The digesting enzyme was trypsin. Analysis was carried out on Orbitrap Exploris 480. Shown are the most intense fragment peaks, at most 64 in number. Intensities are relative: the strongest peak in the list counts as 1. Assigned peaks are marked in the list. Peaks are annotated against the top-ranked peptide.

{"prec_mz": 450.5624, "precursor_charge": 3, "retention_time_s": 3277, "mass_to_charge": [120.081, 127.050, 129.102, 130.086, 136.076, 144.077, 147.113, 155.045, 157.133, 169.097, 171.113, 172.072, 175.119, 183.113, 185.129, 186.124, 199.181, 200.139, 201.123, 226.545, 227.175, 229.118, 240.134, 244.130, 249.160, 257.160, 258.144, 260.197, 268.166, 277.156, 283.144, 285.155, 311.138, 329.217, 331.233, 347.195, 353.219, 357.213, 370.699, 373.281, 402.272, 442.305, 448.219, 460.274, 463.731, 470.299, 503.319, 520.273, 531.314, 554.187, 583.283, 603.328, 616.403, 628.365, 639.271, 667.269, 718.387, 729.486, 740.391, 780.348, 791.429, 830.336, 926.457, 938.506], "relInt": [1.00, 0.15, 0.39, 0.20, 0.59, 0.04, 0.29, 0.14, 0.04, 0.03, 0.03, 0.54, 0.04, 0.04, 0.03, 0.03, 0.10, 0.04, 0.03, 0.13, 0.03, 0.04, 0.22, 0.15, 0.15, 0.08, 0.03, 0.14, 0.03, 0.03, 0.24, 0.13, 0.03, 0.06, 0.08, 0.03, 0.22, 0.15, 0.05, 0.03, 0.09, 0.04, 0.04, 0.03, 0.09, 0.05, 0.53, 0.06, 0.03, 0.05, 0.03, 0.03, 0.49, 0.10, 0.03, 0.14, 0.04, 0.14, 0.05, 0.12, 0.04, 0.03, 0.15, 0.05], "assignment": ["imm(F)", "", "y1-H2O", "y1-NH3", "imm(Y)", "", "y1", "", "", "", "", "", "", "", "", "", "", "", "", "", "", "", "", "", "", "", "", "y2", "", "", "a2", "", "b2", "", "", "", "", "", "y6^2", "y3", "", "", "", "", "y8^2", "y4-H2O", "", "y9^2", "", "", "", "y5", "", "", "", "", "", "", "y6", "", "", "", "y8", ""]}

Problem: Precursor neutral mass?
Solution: From (m/z − 1.00728) × 3 we get 1348.665 Da.

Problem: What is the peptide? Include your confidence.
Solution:
#1 FYIGEHDDIIK (99%)

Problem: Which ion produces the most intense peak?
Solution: Peak m/z 120.081 -> imm(F): the immonium ion of phenylalanine.